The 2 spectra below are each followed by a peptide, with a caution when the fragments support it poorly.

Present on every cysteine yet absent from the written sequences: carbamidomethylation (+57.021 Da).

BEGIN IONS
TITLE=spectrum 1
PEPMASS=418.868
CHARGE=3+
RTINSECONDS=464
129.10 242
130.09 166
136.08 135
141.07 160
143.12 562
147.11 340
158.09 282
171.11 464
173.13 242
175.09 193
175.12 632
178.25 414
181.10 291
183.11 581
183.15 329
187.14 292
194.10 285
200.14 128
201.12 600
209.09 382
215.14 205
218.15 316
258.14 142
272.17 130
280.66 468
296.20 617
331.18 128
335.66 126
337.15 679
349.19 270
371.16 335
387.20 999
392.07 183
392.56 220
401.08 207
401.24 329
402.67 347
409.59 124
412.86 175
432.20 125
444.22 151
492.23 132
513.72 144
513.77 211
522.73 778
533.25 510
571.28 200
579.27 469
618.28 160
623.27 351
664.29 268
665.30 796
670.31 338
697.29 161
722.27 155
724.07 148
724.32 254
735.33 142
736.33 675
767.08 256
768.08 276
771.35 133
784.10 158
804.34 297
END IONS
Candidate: PLGDTTHTCPR (0.99)
Explained intensity: 21%
Species: Homo sapiens
Observed mass: 1253.582 Da
Residues the ladder does not order: G3-T5
Assigned peaks:
| m/z | ion |
|---|---|
| 158.09 | y1-NH3 |
| 175.12 | y1 |
| 183.15 | a2 |
| 272.17 | y2 |
| 335.66 | y5++ |
| 412.86 | precursor-H2O+++ |
| 432.20 | y3 |
| 513.72 | y9-H2O++ |
| 522.73 | y9++ |
| 533.25 | y4 |
| 579.27 | y10++ |
| 670.31 | y5 |
| 771.35 | y6 |

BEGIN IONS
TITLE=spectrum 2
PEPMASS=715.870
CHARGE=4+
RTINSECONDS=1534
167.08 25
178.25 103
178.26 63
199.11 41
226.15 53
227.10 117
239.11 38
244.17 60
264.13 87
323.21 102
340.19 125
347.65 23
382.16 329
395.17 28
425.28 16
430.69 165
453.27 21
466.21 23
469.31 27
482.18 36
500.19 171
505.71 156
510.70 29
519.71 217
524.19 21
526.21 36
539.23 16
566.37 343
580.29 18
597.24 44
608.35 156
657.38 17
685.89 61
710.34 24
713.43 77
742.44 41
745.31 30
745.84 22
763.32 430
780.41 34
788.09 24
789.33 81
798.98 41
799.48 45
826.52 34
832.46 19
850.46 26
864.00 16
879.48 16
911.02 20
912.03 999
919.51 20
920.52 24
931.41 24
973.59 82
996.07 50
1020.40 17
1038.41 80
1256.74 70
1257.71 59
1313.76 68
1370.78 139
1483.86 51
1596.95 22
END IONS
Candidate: THTCPP[+15.9949]CPAPELLGGPSVFLFPPKPK (0.55) / THTCPPCP[+15.9949]APELLGGPSVFLFPPKPK (0.10)
Observed mass: 2859.451 Da
Assigned peaks for the leading candidate:
| m/z | ion |
|---|---|
| 199.11 | int. PE-CO |
| 226.15 | y2-H2O |
| 227.10 | int. PE |
| 239.11 | b2 |
| 244.17 | y2 |
| 323.21 | int. PPK |
| 340.19 | int. PEL |
| 453.27 | int. PELL |
| 469.31 | y4 |
| 482.18 | b4-H2O |
| 500.19 | b4 |
| 510.70 | b9-H2O++ |
| 519.71 | b9++ |
| 539.23 | int. PP[+15.9949]CPA |
| 566.37 | y5 |
| 597.24 | b5 |
| 608.35 | y17+++ |
| 657.38 | y12++ |
| 685.89 | y13++ |
| 713.43 | y6 |
| 742.44 | y14++ |
| 745.84 | b13++ |
| 798.98 | y15++ |
| 799.48 | y15++ M+1 |
| 826.52 | y7 |
| 912.03 | y17++ |
| 973.59 | y8 |
| 996.07 | y19++ |
| 1020.40 | b9-H2O |
| 1038.41 | b9 |
| 1256.74 | y11 |
| 1313.76 | y12 |
| 1370.78 | y13 |
| 1483.86 | y14 |
| 1596.95 | y15 |

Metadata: In terms of species, the sample is from Homo sapiens. Digestion enzyme: trypsin. Fragment spectra were generated by HCD and measured on Orbitrap Fusion Lumos.